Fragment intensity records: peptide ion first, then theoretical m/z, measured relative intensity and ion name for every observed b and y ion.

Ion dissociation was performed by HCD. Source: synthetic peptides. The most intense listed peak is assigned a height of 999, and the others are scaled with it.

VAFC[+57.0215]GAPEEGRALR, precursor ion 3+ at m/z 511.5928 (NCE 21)
```text
- m=171.113 h=218 b2
- m=318.181 h=97 b3
- m=351.206 h=30 y6^2+
- m=464.254 h=136 y8^2+
- m=478.212 h=58 b4
- m=499.773 h=42 y9^2+
- m=528.283 h=652 y10^2+
- m=606.270 h=16 b6
- m=608.299 h=803 y11^2+
- m=681.833 h=999 y12^2+
- m=717.351 h=326 y13^2+
```

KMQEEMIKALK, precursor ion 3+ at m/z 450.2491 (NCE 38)
```text
- m=147.113 h=999 y1
- m=230.168 h=19 y4^2+
- m=260.143 h=159 b2
- m=260.197 h=516 y2
- m=286.710 h=24 y5^2+
- m=331.234 h=833 y3
- m=352.230 h=27 y6^2+
- m=388.201 h=168 b3
- m=459.329 h=772 y4
- m=517.244 h=206 b4
- m=545.302 h=40 y9^2+
- m=572.413 h=357 y5
- m=646.286 h=285 b5
- m=703.453 h=149 y6
- m=777.327 h=168 b6
- m=832.496 h=108 y7
- m=890.411 h=101 b7
- m=961.539 h=98 y8
```

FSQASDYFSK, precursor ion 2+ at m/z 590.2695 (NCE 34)
```text
- m=147.113 h=485 y1
- m=234.145 h=684 y2
- m=235.108 h=416 b2
- m=363.166 h=103 b3
- m=373.671 h=38 y6^2+
- m=381.213 h=585 y3
- m=434.203 h=53 b4
- m=544.277 h=576 y4
- m=659.304 h=303 y5
- m=746.336 h=801 y6
- m=817.373 h=999 y7
- m=945.431 h=211 y8
- m=1032.463 h=381 y9
```

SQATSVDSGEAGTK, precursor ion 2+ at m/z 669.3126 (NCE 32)
```text
- m=147.113 h=63 y1
- m=216.098 h=999 b2
- m=248.160 h=31 y2
- m=287.135 h=360 b3
- m=305.182 h=102 y3
- m=376.219 h=121 y4
- m=388.183 h=81 b4
- m=475.215 h=21 b5
- m=505.262 h=30 y5
- m=562.283 h=96 y6
- m=649.315 h=244 y7
- m=764.342 h=471 y8
- m=863.411 h=268 y9
- m=950.443 h=536 y10
- m=1051.490 h=510 y11
- m=1122.527 h=653 y12
```

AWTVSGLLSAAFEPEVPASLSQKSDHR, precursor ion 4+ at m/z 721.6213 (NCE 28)
```text
- m=175.119 h=31 y1
- m=258.124 h=153 b2
- m=312.178 h=157 y2
- m=359.171 h=67 b3
- m=517.602 h=322 y14^3+
- m=545.272 h=28 b5
- m=602.293 h=18 b6
- m=613.318 h=243 y11^2+
- m=662.852 h=61 y12^2+
- m=715.377 h=34 b7
- m=727.373 h=43 y13^2+
- m=770.390 h=31 y6
- m=775.900 h=999 y14^2+
- m=840.421 h=140 y15^2+
- m=857.422 h=39 y7
- m=913.955 h=238 y16^2+
- m=949.474 h=99 y17^2+
- m=984.992 h=71 y18^2+
- m=1028.508 h=97 y19^2+
- m=1225.628 h=75 y11
```

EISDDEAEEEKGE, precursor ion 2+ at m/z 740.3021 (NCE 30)
```text
- m=148.060 h=100 y1
- m=205.082 h=193 y2
- m=243.134 h=490 b2
- m=330.166 h=44 b3
- m=333.177 h=670 y3
- m=462.219 h=431 y4
- m=560.220 h=48 b5
- m=591.262 h=463 y5
- m=619.239 h=62 y11^2+
- m=666.776 h=12 b12^2+
- m=675.781 h=17 y12^2+
- m=689.262 h=44 b6
- m=720.305 h=417 y6
- m=760.300 h=31 b7
- m=791.342 h=579 y7
- m=889.342 h=27 b8
- m=920.384 h=197 y8
- m=1018.385 h=28 b9
- m=1035.411 h=250 y9
- m=1147.427 h=9 b10
- m=1150.438 h=217 y10
- m=1237.470 h=999 y11
- m=1350.554 h=16 y12
```

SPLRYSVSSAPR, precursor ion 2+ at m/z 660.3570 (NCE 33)
```text
- m=175.119 h=660 y1
- m=185.092 h=286 b2
- m=272.172 h=353 y2
- m=298.176 h=110 b3
- m=343.209 h=151 y3
- m=402.224 h=24 b7^2+
- m=430.241 h=135 y4
- m=445.740 h=35 b8^2+
- m=454.277 h=410 b4
- m=489.256 h=42 b9^2+
- m=511.773 h=124 y9^2+
- m=517.273 h=347 y5
- m=568.315 h=106 y10^2+
- m=573.301 h=66 b11^2+
- m=616.341 h=225 y6
- m=616.841 h=150 y11^2+
- m=617.341 h=169 b5
- m=703.373 h=627 y7
- m=704.373 h=217 b6
- m=803.441 h=101 b7
- m=866.437 h=999 y8
- m=890.473 h=121 b8
- m=977.505 h=226 b9
- m=1022.538 h=29 y9
- m=1048.542 h=924 b10
- m=1145.595 h=160 b11
```